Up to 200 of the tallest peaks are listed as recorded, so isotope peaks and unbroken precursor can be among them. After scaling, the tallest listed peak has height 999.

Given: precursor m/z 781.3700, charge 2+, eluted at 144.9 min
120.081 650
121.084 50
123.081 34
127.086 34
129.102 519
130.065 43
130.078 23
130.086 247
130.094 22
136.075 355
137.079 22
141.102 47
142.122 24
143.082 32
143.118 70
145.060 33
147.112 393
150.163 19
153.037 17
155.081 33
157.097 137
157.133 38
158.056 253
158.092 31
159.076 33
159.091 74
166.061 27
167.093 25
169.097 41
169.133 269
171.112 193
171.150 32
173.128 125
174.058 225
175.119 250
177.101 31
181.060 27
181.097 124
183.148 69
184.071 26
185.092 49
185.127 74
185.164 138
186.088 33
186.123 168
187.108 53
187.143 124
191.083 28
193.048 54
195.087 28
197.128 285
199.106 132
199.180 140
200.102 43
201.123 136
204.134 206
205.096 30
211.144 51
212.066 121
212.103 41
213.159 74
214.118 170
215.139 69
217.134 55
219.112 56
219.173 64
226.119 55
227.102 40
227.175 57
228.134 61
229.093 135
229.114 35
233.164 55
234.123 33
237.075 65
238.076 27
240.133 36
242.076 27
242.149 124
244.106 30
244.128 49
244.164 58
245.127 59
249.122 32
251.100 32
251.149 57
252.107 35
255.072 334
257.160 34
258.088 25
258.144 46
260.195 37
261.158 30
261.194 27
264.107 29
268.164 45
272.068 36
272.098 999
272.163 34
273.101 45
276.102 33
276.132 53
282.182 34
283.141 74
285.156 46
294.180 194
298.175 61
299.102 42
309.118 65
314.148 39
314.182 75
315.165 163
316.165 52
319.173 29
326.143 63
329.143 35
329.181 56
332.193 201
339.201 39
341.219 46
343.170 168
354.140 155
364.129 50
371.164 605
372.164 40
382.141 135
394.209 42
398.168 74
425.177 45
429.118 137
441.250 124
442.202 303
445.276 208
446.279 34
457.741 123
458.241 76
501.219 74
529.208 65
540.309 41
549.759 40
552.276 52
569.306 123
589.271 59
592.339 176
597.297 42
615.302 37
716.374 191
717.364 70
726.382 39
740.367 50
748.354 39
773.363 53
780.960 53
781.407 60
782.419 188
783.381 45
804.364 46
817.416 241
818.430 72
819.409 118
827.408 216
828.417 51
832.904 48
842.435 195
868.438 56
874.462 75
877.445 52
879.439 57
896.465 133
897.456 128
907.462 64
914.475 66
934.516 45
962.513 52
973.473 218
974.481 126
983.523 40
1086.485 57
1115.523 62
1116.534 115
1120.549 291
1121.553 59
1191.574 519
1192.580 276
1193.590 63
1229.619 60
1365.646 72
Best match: (+43.01)-NNVAFMSYFLQGK
Assignment confidence: good
Mods: carbamylation on the N-terminus | Elemental formula: C71H104N18O20S | Monoisotopic mass: 1560.7395 Da | Error: -9.0 ppm | Share of listed intensity explained: 51% | Bond coverage: 11 of 12 | Taxon: Homo sapiens | Neutral mass: 1560.725 Da
Ion assignments:
120.081 imm(F)
121.084 imm(F) M+1
129.102 y(1)-18
130.086 y(1)-17
136.075 imm(Y)
137.079 imm(Y) M+1
143.118 int. VA-28
147.112 y(1)
158.056 b(1)
158.092 int. QG-28
171.112 int. VA
186.088 int. QG
186.123 y(2)-18
187.108 y(2)-17
204.134 y(2)
214.118 int. NV
219.112 int. AF
233.164 int. FL-28
242.149 int. LQ
244.106 a(2)
251.100 int. SY
255.072 b(2)-17
261.158 int. FL
272.098 b(2)
273.101 b(2) M+1
285.156 int. NVA
314.182 y(3)-18
315.165 y(3)-17
316.165 y(3)-17 M+1
332.193 y(3)
343.170 a(3)
354.140 b(3)-17
364.129 int. MSY-18
371.164 b(3)
382.141 int. MSY
398.168 int. SYF
425.177 b(4)-17
442.202 b(4)
445.276 y(4)
446.279 y(4) M+1
529.208 int. FMSY
552.276 int. YFLQ
589.271 b(5)
592.339 y(5)
842.435 y(7)
973.473 y(8)
974.481 y(8) M+1
1120.549 y(9)
1121.553 y(9) M+1
1191.574 y(10)
1192.580 y(10) M+1
1193.590 y(10) M+2

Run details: Organism(s): Homo sapiens. Sample conditions: run type: fraction series; strain: HEK293; material: cells; dose: 1 mg peptide; fraction: 04. The protein sample was treated with trypsin for digestion. Fragmentation = HCD.